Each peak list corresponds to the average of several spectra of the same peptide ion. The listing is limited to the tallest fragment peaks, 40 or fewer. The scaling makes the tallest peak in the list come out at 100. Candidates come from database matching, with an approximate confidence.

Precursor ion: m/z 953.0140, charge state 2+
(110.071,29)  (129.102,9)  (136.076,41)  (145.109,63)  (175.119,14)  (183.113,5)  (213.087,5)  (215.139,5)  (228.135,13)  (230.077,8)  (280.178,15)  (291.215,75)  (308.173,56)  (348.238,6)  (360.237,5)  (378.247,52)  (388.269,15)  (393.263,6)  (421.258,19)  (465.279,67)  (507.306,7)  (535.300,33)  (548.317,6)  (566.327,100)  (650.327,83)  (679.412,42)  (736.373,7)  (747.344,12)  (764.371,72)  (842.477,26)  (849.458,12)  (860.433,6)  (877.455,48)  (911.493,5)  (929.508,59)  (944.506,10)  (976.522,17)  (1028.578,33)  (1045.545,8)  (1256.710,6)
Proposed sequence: [+144.1021]-YINDNIVSYITSSK[+144.1021]
How sure: confident, 99%
Molecular formula: C80[13C]6H137N19[15N]2O27
Residues whose order the peaks leave open: none
Annotated peaks: 291.22 y1 | 378.25 y2 | 465.28 y3 | 566.33 y4 | 679.41 y5 | 842.48 y6 | 929.51 y7 | 1028.58 y8 | 308.17 b1 | 421.26 b2 | 535.30 b3 | 650.33 b4 | 764.37 b5 | 877.46 b6 | 976.52 b7 | 360.24 y2-H2O | 548.32 y4-H2O | 911.49 y7-H2O | 747.34 b5-NH3 | 860.43 b6-NH3 | 1045.55 b8-H2O | 280.18 a1 | 393.26 a2 | 507.31 a3 | 736.37 a5 | 849.46 a6 | 944.51 parent-NH3(2+) | 215.14 IT internal | 228.14 IN internal | 230.08 ND internal | 136.08 imm Y | 145.11 intact tag

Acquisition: The analysed material came from Plasmodium falciparum. The fragments were produced by HCD.